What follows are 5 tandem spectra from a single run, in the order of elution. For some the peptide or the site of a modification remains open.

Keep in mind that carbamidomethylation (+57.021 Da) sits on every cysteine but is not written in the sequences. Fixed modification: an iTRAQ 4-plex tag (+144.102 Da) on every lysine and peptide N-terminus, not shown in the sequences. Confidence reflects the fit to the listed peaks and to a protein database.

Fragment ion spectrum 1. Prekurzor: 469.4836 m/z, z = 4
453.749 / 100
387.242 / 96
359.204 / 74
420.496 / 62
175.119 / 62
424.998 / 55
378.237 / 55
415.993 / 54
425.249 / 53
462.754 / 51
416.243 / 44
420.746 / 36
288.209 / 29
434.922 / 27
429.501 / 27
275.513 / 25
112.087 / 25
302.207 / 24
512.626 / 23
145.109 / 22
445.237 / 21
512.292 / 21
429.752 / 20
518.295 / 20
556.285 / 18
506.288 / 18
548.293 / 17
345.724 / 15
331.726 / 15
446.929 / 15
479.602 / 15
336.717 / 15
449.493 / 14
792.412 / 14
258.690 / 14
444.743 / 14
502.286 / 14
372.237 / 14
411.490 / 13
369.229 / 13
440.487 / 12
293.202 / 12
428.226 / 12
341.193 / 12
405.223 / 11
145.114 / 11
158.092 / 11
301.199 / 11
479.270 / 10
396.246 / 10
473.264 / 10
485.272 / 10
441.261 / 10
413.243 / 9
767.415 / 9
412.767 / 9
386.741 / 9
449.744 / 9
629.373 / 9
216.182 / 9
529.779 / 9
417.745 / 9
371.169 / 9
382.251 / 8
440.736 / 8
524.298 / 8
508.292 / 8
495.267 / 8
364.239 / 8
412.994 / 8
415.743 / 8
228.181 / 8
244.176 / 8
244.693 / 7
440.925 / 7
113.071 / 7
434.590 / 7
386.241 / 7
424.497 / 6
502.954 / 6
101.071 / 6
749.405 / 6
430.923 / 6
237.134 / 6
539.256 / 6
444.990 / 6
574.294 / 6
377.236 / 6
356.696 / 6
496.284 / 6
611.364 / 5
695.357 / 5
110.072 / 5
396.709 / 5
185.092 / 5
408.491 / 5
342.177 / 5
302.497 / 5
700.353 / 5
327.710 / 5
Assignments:
y8-H3PO4^2+	453.749
b5-H3PO4^2+	387.242
y3	359.204
y1	175.119
R-NH3 immonium	112.087
b3^2+	302.207
intact tag	145.109
y5-H3PO4	556.285
b4^2+	345.724
b4-H2O^2+	336.717
b2^2+	258.690
b3-H2O^2+	293.202
y4-H3PO4	428.226
y3-H2O	341.193
y7-H3PO4^2+	405.223
y1-NH3	158.092
int. PPRQ	479.270
a1	216.182
b1	244.176
Q immonium	101.071
p-H3PO4^4+	444.990
y6-H3PO4^2+	356.696
y3-NH3	342.177
Assignment: VKSST[Phospho]PPRQS[Phospho]PSR
Certainty: 0.55
Other candidates: VKSS[Phospho]TPPRQS[Phospho]PSR (confidence 0.30); VKS[Phospho]STPPRQS[Phospho]PSR (confidence 0.10)
The doubt is over which residue is modified.
Precursor neutral mass: 1873.905 Da

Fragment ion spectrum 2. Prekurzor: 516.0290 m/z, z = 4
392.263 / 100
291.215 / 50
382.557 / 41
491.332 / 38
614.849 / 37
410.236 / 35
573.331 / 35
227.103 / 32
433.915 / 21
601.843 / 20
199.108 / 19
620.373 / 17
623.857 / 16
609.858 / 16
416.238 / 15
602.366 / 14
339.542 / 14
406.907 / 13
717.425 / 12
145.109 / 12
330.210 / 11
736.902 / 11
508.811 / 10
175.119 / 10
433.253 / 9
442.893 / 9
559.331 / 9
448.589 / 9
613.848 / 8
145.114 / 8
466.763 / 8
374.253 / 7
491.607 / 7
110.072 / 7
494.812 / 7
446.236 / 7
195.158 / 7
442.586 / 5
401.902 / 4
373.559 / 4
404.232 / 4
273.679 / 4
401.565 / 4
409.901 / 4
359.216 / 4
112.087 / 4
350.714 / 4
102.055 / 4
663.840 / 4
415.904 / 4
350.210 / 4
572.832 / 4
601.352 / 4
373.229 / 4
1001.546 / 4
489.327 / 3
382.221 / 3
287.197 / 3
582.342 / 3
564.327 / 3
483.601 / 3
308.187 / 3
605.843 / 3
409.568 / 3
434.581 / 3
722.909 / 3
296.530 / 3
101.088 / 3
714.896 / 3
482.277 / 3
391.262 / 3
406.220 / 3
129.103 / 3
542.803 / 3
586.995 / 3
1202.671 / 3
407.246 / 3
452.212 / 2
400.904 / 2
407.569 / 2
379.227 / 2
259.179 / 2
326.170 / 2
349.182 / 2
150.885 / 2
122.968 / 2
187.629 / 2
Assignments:
y2	392.263
y1	291.215
y3	491.332
b6-H3PO4^2+	573.331
y4	620.373
b7-H3PO4^2+	623.857
y4-H2O	602.366
y5	717.425
intact tag	145.109
b9-H3PO4^2+	736.902
b5-H3PO4^2+	508.811
y2-H2O	374.253
b2^2+	273.679
y5^2+	359.216
E immonium	102.055
b7-H2O^2+	663.840
y5-H2O^2+	350.210
b3-H3PO4^2+	308.187
int. PEV	326.170
y2-H2O^2+	187.629
Assignment: KES[Phospho]KEETPEVTK
Certainty: 0.98
PTMs: phosphorylation on S3
Elemental formula: C75[13C]12H150N19[15N]4O31P
Backbone bonds with an ion: 6 of 11
Precursor neutral mass: 2060.087 Da

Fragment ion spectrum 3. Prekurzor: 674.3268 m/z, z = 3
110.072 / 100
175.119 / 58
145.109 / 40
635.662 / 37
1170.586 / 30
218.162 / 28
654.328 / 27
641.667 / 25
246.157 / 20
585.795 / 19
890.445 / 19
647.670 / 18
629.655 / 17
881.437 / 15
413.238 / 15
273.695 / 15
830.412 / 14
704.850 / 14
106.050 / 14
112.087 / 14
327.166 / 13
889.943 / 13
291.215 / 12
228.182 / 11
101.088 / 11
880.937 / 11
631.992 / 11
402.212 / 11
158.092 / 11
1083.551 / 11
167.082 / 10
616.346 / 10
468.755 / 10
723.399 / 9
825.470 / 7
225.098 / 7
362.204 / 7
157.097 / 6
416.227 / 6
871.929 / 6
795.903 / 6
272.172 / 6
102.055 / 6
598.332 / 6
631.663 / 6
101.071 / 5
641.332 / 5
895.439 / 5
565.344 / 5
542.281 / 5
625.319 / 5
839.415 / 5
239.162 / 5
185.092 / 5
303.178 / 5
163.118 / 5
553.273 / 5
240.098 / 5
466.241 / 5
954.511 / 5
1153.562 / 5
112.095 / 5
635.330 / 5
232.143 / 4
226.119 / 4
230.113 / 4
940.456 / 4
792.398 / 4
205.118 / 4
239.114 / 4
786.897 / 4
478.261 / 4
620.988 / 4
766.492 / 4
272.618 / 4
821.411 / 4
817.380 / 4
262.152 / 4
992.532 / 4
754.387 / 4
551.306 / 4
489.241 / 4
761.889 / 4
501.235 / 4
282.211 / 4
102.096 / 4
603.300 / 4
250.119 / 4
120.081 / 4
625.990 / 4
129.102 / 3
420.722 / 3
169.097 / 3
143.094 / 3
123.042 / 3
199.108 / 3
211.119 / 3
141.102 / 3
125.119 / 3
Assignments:
H immonium	110.072
y1	175.119
intact tag	145.109
y9	1170.586
a1	218.162
y10^2+	654.328
p-H3PO4^3+	641.667
b1	246.157
y9^2+	585.795
y6^2+	413.238
y11^2+	704.850
R-NH3 immonium	112.087
b3-H3PO4	402.212
y1-NH3	158.092
y8	1083.551
b5-H3PO4	616.346
y7-H2O^2+	468.755
y6	825.470
int. HS	225.098
y13-H3PO4^2+	795.903
E immonium	102.055
y8^2+	542.281
y14-H3PO4^2+	839.415
y5	553.273
y4	466.241
y7	954.511
y9-NH3	1153.562
int. TH	239.114
F immonium	120.081
b7-H3PO4^2+	420.722
int. TH-CO	211.119
Assignment: TSS[Phospho]LTHSEEKSSGFR
Certainty: 0.85
Other candidates: TSSLT[Phospho]HSEEKSSGFR (confidence 0.10)
The doubt is over which residue is modified.
PTMs: phosphorylation on S3
Elemental formula: C76[13C]6H134N23[15N]2O32P
Backbone bonds with an ion: 10 of 14
Precursor neutral mass: 2019.959 Da

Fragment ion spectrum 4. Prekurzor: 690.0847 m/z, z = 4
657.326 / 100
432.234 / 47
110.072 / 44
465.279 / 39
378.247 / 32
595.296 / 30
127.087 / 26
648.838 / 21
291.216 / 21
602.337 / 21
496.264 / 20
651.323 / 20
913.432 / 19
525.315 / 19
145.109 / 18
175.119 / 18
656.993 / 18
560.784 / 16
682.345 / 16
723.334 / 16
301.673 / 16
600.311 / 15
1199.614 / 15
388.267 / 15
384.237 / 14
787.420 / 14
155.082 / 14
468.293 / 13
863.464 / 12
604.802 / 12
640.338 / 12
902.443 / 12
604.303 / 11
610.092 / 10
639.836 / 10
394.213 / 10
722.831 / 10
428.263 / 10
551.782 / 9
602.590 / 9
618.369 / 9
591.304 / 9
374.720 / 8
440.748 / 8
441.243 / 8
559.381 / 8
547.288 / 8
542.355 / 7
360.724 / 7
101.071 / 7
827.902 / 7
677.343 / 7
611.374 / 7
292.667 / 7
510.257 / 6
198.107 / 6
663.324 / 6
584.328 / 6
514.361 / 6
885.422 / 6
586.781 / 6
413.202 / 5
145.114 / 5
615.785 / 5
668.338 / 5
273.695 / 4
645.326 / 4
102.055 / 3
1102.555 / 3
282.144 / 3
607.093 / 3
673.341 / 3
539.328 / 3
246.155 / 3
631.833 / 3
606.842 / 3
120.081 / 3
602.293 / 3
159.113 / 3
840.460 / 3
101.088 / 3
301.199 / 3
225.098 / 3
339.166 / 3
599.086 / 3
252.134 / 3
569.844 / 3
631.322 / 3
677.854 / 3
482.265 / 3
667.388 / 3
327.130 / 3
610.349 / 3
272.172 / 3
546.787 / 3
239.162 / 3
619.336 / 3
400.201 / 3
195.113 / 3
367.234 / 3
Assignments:
b6-H3PO4^2+	432.234
H immonium	110.072
y3	465.279
y2	378.247
int. GP-CO	127.087
y11^2+	648.838
y1	291.216
y4	602.337
b7-H3PO4^2+	496.264
intact tag	145.109
b8-H3PO4^2+	560.784
b11-H3PO4^2+	682.345
b11-NH3^2+ 13C	723.334
y4^2+	301.673
y10^2+	600.311
y10	1199.614
y6	787.420
int. GP	155.082
b6-H3PO4	863.464
b9-H3PO4^2+ 13C	604.802
y11-H2O^2+ 13C	640.338
y7	902.443
b9-H3PO4^2+	604.303
y11-H2O^2+	639.836
y6^2+	394.213
b11-NH3^2+	722.831
y9^2+	551.782
y10-H2O^2+	591.304
b5-H3PO4^2+	374.720
b3	542.355
Q immonium	101.071
y12^2+	677.343
b4-H3PO4	611.374
y4-H2O^2+	292.667
int. PPSLD	510.257
y4-H2O	584.328
a3	514.361
y7-NH3	885.422
int. PSLD	413.202
y12-H2O^2+	668.338
E immonium	102.055
y9	1102.555
int. PPS	282.144
int. HS	225.098
int. GPPS	339.166
int. GPP	252.134
int. PP	195.113
Assignment: RQLS[Phospho]HDQESVGPPSLDGQHSSK
Certainty: 0.99
PTMs: phosphorylation on S4
Elemental formula: C106[13C]6H182N35[15N]2O42P
Backbone bonds with an ion: 11 of 21
Precursor neutral mass: 2756.310 Da

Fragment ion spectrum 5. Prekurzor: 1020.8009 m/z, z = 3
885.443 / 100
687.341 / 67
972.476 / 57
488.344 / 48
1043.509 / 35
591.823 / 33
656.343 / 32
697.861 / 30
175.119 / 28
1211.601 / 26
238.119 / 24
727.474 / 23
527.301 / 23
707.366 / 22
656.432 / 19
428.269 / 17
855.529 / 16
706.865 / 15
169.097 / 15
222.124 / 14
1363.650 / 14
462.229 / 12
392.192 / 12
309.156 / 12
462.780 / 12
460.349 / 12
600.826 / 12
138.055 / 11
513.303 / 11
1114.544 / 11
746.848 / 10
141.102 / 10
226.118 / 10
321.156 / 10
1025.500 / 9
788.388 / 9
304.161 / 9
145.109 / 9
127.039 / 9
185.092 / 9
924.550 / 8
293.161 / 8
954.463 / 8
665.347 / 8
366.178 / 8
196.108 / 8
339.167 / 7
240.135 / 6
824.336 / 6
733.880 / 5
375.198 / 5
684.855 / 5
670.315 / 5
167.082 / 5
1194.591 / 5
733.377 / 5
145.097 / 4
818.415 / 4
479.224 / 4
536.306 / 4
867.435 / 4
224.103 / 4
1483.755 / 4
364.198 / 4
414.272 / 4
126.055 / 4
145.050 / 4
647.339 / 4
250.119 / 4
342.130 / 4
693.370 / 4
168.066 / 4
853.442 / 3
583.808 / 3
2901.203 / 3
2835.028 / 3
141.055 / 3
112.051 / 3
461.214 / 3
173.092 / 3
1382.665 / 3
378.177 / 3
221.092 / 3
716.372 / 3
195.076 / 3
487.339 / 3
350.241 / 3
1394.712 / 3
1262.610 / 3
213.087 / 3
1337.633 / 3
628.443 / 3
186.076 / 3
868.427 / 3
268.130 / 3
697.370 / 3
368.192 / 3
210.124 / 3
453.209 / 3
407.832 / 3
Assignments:
y8	885.443
y6	687.341
y9	972.476
b2	488.344
y10	1043.509
b9-H3PO4^2+	591.823
b10-H3PO4^2+	656.343
y1	175.119
y12	1211.601
b5	727.474
b8-H3PO4^2+	527.301
b11-H3PO4^2+ 13C	707.366
b4	656.432
b6^2+	428.269
b6	855.529
b11-H3PO4^2+	706.865
int. PA	169.097
y4	462.229
b7-H3PO4^2+	462.780
a2	460.349
y11	1114.544
b11-H2O^2+	746.848
int. PA-CO	141.102
int. PQ	226.118
y10-H2O	1025.500
y7	788.388
y2	304.161
intact tag	145.109
int. SP	185.092
b7-H3PO4	924.550
y9-H2O	954.463
int. PAA	240.135
y3	375.198
y6-NH3	670.315
int. SP-H2O	167.082
int. TA-CO	145.097
y8-H2O	867.435
b12-H3PO4	1483.755
int. TA	173.092
b9-H2O	1262.610
int. PAAQ	368.192
Assignment: AKPAAQS[Phospho]EEETATS[Phospho]PAASPTPQSAER
Certainty: 0.80
Other candidates: AKPAAQS[Phospho]EEETAT[Phospho]SPAASPTPQSAER (confidence 0.05); AKPAAQSEEET[Phospho]ATS[Phospho]PAASPTPQSAER (confidence 0.05)
The doubt is over which residue is modified.
Precursor neutral mass: 3059.381 Da

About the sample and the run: Origin (species): Mus musculus. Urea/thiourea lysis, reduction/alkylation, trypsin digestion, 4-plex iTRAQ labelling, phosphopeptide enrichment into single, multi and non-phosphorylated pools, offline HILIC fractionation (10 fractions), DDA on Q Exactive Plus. Experimental condition: material: primary astrocytes; extract: singly phosphorylated peptides; fraction: 2. The protease used was trypsin.